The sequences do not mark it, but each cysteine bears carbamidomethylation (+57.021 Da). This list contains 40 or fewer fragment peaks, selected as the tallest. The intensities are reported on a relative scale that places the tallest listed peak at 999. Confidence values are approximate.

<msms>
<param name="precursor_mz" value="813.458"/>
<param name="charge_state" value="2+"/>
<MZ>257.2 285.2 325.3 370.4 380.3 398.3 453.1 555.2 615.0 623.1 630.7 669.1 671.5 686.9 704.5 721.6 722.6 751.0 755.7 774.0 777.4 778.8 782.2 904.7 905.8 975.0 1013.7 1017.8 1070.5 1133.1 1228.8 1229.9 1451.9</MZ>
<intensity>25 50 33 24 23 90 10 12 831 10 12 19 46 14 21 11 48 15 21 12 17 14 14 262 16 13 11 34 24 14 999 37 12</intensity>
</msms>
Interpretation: (+42.01)-ELIPNIPFQMLLR, outside chance, 35%
Neutral mass: 1624.901 Da
Ion assignments:
* 904.7 = y7
* 1017.8 = y8 +I
* 1228.8 = y10 +PN
* 615.0 = y10++
* 671.5 = y11++ +I
* 285.2 = b2 +(+42.01)-EL
* 398.3 = b3 +I
* 722.6 = b6 +PNI
* 1451.9 = b12
* 380.3 = b3-H2O
* 704.5 = b6-H2O
* 257.2 = a2
* 370.4 = a3
* 905.8 = y7 isotope
* 1229.9 = y10 isotope

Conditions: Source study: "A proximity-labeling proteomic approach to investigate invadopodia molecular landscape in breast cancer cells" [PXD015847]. Source organism: Homo sapiens. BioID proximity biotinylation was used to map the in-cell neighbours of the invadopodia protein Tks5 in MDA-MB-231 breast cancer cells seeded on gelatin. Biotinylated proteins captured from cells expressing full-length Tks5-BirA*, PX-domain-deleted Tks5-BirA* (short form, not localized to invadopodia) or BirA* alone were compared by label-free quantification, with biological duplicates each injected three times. The protein sample was treated with trypsin for digestion. Instrument = LTQ Orbitrap Velos. MS2 resolution: low (0.5 m/z tolerance).